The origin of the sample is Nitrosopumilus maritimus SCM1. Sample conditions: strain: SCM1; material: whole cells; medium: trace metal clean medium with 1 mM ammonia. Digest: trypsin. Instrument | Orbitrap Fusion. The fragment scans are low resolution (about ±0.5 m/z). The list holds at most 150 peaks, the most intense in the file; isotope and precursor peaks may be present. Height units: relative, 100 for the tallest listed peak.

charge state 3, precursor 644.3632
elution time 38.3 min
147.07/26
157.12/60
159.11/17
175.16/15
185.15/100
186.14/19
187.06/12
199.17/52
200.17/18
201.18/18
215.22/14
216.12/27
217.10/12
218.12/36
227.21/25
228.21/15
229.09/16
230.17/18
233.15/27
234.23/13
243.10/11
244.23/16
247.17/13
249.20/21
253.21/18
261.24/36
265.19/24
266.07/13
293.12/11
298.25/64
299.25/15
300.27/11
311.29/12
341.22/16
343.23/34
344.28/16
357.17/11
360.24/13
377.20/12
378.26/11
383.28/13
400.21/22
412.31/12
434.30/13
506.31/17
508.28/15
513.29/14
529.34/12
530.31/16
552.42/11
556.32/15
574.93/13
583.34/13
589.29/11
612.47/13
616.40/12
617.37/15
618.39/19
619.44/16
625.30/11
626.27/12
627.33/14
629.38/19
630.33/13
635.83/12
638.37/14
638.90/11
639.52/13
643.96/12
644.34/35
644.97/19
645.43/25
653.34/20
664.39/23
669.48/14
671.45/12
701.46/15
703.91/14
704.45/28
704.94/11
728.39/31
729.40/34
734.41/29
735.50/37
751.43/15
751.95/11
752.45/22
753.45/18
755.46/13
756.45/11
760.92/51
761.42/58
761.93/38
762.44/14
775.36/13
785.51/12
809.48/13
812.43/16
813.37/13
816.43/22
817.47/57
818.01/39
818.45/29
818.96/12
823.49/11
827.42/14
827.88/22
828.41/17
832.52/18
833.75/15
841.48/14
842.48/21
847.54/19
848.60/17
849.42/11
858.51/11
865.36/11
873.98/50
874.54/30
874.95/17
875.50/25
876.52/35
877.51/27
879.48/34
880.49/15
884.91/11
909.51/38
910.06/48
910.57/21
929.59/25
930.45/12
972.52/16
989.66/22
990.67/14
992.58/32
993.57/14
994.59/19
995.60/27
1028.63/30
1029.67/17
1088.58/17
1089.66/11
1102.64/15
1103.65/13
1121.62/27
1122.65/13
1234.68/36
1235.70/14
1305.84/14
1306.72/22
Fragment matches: y(1) 147.07 | a(2) 157.12 | b(2) 185.15 | y(2) 218.12 | b(3) 298.25 | y(4) 434.30 | y(12)++ 653.34 | y(6) 664.39 | y(13)++ 703.91 | y(14)++ 760.92 | y(7)-NH3 775.36 | y(15)++ 817.47 | y(16)++ 873.98 | y(8) 879.48 | y(8) M+1 880.49 | y(17)++ 909.51 | y(9) 992.58 | y(9) M+1 993.57 | y(10) 1121.62 | y(10) M+1 1122.65 | y(11) 1234.68 | y(11) M+1 1235.70
Candidate peptides:
- IALINTALEISKTETDAK [very strong]
Mods: none
Elemental formula: C84H147N21O30
Calculated monoisotopic mass: 1930.0623 Da
Error: +2.8 ppm
Protein's organism: Nitrosopumilus maritimus
Residues whose order the peaks leave open: S11-K12, T13-E14, T15-D16